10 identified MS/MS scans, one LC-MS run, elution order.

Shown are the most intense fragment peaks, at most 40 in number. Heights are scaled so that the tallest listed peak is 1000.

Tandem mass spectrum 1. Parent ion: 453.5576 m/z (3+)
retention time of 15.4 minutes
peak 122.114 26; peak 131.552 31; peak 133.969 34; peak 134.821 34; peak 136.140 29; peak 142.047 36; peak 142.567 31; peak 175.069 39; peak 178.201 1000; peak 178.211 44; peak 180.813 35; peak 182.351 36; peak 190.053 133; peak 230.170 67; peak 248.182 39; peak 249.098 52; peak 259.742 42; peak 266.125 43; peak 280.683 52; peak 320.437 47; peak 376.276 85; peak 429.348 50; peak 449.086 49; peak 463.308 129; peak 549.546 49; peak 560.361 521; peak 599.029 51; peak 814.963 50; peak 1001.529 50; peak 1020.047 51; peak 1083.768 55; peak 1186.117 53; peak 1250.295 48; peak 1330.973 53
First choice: [Acetyl]-M[Oxidation]DQTQHPSK[TMT6plex]
Conf.: 95%
Formula: C53[13C]4H92N15[15N]O20S
Order not shown by the fragments: D2-H6
Fragment ions: 190.053 -> b1, 230.170 -> intact tag, 280.683 -> y3^2, 376.276 -> y1, 463.308 -> y2, 560.361 -> y3

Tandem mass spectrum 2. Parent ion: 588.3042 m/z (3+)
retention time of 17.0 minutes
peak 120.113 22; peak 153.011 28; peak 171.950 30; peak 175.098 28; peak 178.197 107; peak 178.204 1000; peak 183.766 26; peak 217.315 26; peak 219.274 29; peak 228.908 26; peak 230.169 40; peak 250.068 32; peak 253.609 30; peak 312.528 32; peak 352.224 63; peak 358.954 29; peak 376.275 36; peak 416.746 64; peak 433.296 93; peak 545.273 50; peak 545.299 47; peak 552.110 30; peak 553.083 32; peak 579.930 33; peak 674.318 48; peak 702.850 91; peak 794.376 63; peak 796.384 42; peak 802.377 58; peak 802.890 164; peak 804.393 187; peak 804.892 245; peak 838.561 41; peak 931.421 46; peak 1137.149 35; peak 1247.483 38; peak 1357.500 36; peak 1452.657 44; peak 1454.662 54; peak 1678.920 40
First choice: [TMT6plex]-EGEEQEENRGK[TMT6plex]
Conf.: 99%
Formula: C66[13C]8H121N19[15N]2O28
Order not shown by the fragments: G2-E3, N8-R9
Fragment ions: 230.169 -> intact tag, 352.224 -> y4^2, 376.275 -> y1, 416.746 -> y5^2, 433.296 -> y2, 545.273 -> b3, 545.299 -> y7^2, 674.318 -> b4, 702.850 -> y10^2, 802.377 -> b5, 931.421 -> b6

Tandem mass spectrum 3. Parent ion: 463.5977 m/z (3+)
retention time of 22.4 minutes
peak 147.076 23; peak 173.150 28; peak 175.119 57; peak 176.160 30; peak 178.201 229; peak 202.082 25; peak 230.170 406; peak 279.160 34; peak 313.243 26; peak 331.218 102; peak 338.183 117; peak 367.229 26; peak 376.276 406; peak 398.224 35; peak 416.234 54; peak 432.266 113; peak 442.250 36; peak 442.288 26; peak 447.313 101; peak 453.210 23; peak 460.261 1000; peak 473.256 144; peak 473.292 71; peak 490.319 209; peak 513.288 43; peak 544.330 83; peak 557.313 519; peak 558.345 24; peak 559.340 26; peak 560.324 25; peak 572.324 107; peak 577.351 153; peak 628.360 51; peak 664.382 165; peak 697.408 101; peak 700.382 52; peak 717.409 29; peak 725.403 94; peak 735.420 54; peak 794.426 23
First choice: [TMT6plex]-TEPPASSNK[TMT6plex]
Conf.: 99%
Formula: C54[13C]8H103N13[15N]2O20
Order not shown by the fragments: none
Fragment ions: 202.082 -> int(SN), 230.170 -> intact tag, 331.218 -> b1, 376.276 -> y1, 432.266 -> a2, 442.250 -> b2-18, 460.261 -> b2, 473.292 -> y2-17, 490.319 -> y2, 557.313 -> b3, 559.340 -> y3-18, 560.324 -> y3-17, 577.351 -> y3, 664.382 -> y4, 697.408 -> a5, 717.409 -> y5-18, 725.403 -> b5, 735.420 -> y5, 794.426 -> b6-18

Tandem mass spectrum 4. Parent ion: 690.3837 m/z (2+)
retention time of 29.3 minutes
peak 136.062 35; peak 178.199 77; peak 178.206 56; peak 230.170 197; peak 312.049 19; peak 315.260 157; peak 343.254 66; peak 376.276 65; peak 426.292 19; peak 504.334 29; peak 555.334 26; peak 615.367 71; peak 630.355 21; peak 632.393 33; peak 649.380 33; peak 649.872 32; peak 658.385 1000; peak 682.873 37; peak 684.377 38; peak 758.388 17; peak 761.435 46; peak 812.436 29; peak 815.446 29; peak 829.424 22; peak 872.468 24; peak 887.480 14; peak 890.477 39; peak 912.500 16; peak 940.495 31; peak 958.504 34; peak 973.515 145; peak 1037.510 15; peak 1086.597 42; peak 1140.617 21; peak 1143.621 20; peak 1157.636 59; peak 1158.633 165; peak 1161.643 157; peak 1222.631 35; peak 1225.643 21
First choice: [TMT6plex]-IM[Oxidation]EEQQK[TMT6plex]
Conf.: 99%
Formula: C53[13C]8H104N12[15N]2O19S
Order not shown by the fragments: none
Fragment ions: 230.170 -> intact tag, 315.260 -> a1, 343.254 -> b1, 376.276 -> y1, 426.292 -> b2-64, 504.334 -> y2, 555.334 -> b3-64, 615.367 -> y3-17, 632.393 -> y3, 658.385 -> precursor-64^2, 684.377 -> b4-64, 761.435 -> y4, 812.436 -> b5-64, 872.468 -> y5-18, 890.477 -> y5, 940.495 -> b6-64, 973.515 -> y6-64, 1037.510 -> y6

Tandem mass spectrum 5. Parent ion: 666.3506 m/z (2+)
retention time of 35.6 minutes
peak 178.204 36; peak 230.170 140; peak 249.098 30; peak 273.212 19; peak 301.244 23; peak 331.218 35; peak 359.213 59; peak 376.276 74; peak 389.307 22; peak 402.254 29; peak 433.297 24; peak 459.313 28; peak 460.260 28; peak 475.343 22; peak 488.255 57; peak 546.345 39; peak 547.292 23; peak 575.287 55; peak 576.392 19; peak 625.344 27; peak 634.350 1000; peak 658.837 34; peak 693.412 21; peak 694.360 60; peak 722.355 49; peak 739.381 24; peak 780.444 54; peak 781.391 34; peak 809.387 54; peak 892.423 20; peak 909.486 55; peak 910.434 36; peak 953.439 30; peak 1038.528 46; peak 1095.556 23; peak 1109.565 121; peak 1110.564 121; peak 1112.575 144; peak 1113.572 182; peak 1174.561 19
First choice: [TMT6plex]-EESFSM[Oxidation]K[TMT6plex]
Conf.: 90%
Formula: C52[13C]8H96N10[15N]2O19S
Order not shown by the fragments: none
Fragment ions: 230.170 -> intact tag, 331.218 -> a1, 359.213 -> b1, 376.276 -> y1, 459.313 -> y2-64, 460.260 -> a2, 488.255 -> b2, 546.345 -> y3-64, 547.292 -> a3, 575.287 -> b3, 634.350 -> precursor-64^2, 693.412 -> y4-64, 694.360 -> a4, 722.355 -> b4, 780.444 -> y5-64, 781.391 -> a5, 809.387 -> b5, 892.423 -> b6-64, 909.486 -> y6-64

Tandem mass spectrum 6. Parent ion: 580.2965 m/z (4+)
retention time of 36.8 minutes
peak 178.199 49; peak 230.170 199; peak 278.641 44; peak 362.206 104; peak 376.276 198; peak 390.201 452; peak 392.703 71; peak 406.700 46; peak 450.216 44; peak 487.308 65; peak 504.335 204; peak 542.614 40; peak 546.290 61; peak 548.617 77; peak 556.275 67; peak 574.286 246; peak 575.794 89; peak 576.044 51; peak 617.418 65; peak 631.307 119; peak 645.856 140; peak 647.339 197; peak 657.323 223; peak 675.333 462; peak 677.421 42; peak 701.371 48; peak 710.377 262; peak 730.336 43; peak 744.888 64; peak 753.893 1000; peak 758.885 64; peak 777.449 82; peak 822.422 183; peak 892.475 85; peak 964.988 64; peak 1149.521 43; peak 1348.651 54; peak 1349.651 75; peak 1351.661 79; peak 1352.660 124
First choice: [TMT6plex]-C[Carbamidomethyl]PSTHSEELRDC[Carbamidomethyl]IQK[TMT6plex]
Conf.: 99%
Formula: C90[13C]8H162N26[15N]2O32S2
Order not shown by the fragments: P2-S3, E8-R10
Fragment ions: 230.170 -> intact tag, 362.206 -> a1, 376.276 -> y1, 390.201 -> b1, 406.700 -> b5^2, 450.216 -> b6^2, 487.308 -> y2-17, 504.335 -> y2, 546.290 -> a3, 548.617 -> y11^3, 556.275 -> b3-18, 574.286 -> b3, 575.794 -> precursor-18^4, 576.044 -> precursor-17^4, 617.418 -> y3, 645.856 -> y8^2, 647.339 -> a4, 657.323 -> b4-18, 675.333 -> b4, 701.371 -> y9-18^2, 710.377 -> y9^2, 744.888 -> y10-18^2, 753.893 -> y10^2, 777.449 -> y4, 822.422 -> y11^2, 892.475 -> y5, 964.988 -> y14^2

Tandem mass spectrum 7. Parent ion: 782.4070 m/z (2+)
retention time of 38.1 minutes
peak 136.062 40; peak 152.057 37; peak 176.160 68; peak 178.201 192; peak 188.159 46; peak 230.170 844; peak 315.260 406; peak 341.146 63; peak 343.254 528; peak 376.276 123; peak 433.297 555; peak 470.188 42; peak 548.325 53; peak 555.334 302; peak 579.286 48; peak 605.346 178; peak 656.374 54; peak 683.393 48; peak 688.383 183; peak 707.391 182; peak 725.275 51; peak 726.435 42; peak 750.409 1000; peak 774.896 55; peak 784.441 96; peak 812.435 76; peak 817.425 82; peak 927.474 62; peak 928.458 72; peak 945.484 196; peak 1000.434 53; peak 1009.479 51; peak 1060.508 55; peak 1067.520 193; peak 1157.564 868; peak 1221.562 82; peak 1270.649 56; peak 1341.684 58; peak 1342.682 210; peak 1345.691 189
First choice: [TMT6plex]-LPDQEM[Oxidation]GDGK[TMT6plex]
Conf.: 99%
Formula: C60[13C]8H112N14[15N]2O23S
Order not shown by the fragments: P2-D3
Fragment ions: 230.170 -> intact tag, 315.260 -> a1, 341.146 -> int(PDQ), 343.254 -> b1, 376.276 -> y1, 433.297 -> y2, 470.188 -> int(PDQE), 548.325 -> y3, 555.334 -> b3, 605.346 -> y4, 683.393 -> b4, 688.383 -> y5-64, 750.409 -> precursor-64^2, 784.441 -> a5, 812.435 -> b5, 817.425 -> y6-64, 945.484 -> y7-64, 1009.479 -> y7, 1060.508 -> y8-64, 1067.520 -> b8-64, 1157.564 -> y9-64, 1221.562 -> y9

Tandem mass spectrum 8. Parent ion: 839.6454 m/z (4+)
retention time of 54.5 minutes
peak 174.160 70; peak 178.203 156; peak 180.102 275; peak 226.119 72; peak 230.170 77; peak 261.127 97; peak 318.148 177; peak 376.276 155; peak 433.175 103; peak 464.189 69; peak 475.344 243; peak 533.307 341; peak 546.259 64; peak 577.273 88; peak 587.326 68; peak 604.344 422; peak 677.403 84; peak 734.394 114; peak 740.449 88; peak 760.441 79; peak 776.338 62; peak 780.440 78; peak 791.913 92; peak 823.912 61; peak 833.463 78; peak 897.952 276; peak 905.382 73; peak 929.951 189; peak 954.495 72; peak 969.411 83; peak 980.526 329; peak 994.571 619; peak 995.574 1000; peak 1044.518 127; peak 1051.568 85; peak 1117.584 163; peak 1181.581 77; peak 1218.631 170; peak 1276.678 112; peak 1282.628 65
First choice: [TMT6plex]-TPHGTSEEGHC[Carbamidomethyl]EEEQAAPQAFVFGQNLR
Conf.: 90%
Formula: C140[13C]4H216N41[15N]O49S
Order not shown by the fragments: T1-E12, P18-Q19, G24-R28
Fragment ions: 230.170 -> intact tag, 587.326 -> y5, 604.344 -> b4-18, 734.394 -> y6, 776.338 -> b12^2, 833.463 -> y7, 905.382 -> b14^2, 969.411 -> b15^2, 980.526 -> y8, 1051.568 -> y9, 1276.678 -> y11

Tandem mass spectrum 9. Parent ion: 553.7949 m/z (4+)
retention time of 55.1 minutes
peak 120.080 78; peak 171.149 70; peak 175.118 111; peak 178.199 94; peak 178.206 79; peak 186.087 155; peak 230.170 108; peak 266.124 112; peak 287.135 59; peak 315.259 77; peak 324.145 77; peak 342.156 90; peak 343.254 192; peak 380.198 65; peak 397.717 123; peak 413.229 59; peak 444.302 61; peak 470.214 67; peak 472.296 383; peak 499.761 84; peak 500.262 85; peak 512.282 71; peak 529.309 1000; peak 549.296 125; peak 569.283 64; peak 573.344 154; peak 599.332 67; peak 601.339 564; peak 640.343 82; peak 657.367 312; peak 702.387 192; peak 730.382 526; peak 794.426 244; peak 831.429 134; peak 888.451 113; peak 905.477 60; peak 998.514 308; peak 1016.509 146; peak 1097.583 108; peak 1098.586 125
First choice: [TMT6plex]-LEEETGQVVGFHQPGSIR
Conf.: 99%
Formula: C94[13C]4H155N26[15N]O31
Order not shown by the fragments: G10-F11, P14-I17
Fragment ions: 120.080 -> imm. F, 175.118 -> y1, 186.087 -> int(GQ), 230.170 -> intact tag, 266.124 -> int(HQ), 287.135 -> int(TGQ), 315.259 -> a1, 342.156 -> int(GFH), 343.254 -> b1, 397.717 -> y7^2, 444.302 -> a2, 470.214 -> int(GFHQ), 472.296 -> b2, 499.761 -> y9^2, 500.262 -> y9^2 iso1, 512.282 -> y5-17, 529.309 -> y5, 549.296 -> y10^2, 573.344 -> a3, 601.339 -> b3, 640.343 -> y6-17, 657.367 -> y6, 702.387 -> a4, 730.382 -> b4, 794.426 -> y7, 831.429 -> b5, 888.451 -> b6, 998.514 -> y9, 1016.509 -> b7, 1097.583 -> y10, 1098.586 -> y10 iso1

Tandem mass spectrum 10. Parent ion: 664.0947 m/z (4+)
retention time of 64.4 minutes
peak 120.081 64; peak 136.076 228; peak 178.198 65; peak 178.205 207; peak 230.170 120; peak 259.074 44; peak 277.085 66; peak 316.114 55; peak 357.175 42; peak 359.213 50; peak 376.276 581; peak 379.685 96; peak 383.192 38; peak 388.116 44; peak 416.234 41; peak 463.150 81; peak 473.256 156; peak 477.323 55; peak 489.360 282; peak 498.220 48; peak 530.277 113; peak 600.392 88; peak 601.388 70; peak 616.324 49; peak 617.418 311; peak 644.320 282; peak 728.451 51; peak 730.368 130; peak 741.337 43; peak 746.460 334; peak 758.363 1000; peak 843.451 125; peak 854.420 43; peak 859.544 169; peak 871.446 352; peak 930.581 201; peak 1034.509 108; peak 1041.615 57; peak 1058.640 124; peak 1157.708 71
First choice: [TMT6plex]-EGGGNNLYGEEM[Oxidation]VQALEQLK[TMT6plex]
Conf.: 99%
Formula: C108[13C]8H187N27[15N]2O39S
Order not shown by the fragments: G9-M12
Fragment ions: 136.076 -> imm. Y, 230.170 -> intact tag, 259.074 -> int(EM[Oxidation]-18), 277.085 -> int(EM[Oxidation]), 316.114 -> int(GEE), 359.213 -> b1, 376.276 -> y1, 416.234 -> b2, 463.150 -> int(GEEM[Oxidation]), 473.256 -> b3, 489.360 -> y2, 530.277 -> b4, 600.392 -> y3-17, 616.324 -> a5, 617.418 -> y3, 644.320 -> b5, 728.451 -> y4-18, 730.368 -> a6, 741.337 -> b6-17, 746.460 -> y4, 758.363 -> b6, 843.451 -> a7, 854.420 -> b7-17, 859.544 -> y5, 871.446 -> b7, 930.581 -> y6, 1034.509 -> b8, 1041.615 -> y7-17, 1058.640 -> y7, 1157.708 -> y8

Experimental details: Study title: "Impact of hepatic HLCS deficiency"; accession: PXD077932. Species of origin: Mus musculus. The protein sample was treated with trypsin for digestion. The spectra come from Orbitrap Fusion Lumos, and fragmentation was by HCD.